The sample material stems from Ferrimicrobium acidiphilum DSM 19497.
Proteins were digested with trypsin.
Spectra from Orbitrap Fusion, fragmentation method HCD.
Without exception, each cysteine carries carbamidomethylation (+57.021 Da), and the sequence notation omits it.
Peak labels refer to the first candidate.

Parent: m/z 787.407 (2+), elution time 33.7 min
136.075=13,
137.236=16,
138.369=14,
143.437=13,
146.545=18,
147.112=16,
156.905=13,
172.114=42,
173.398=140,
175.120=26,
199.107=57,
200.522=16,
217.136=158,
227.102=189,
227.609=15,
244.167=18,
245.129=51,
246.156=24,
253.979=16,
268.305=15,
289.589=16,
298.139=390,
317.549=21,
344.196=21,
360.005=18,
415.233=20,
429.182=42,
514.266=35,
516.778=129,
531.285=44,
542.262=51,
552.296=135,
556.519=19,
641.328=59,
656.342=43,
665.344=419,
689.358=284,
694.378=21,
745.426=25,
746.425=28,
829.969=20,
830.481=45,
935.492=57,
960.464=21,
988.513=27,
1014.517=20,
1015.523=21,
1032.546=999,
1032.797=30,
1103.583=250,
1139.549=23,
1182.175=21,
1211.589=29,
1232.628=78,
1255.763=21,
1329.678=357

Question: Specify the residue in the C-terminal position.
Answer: Arginine, R.

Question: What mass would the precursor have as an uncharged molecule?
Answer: Mass (neutral) 1572.799 Da, computed as (m/z − 1.00728) × 2.

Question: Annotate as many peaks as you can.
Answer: 1032.546: y10+; 665.344: y13++; 298.139: internal-PEA; 1329.678: y13+; 689.358: y7+; 1103.583: y11+; 227.102: internal-PE; 217.136: a2+; 552.296: y11++; 516.778: y10++; 1232.628: y12+; 641.328: internal-PEAPFV; 199.107: internal-PE-CO; 935.492: y9+; 245.129: b2+; 542.262: b5+; 531.285: y5+; 656.342: y13-H2O++; 514.266: y5-NH3+; 175.120: y1+; 246.156: y2+; 344.196: internal-PFV; 1015.523: y10-NH3+; 415.233: internal-APFV

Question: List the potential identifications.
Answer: MIPEAPFVGTGVEAR
Assignment confidence: 0.99
Runners-up: n/a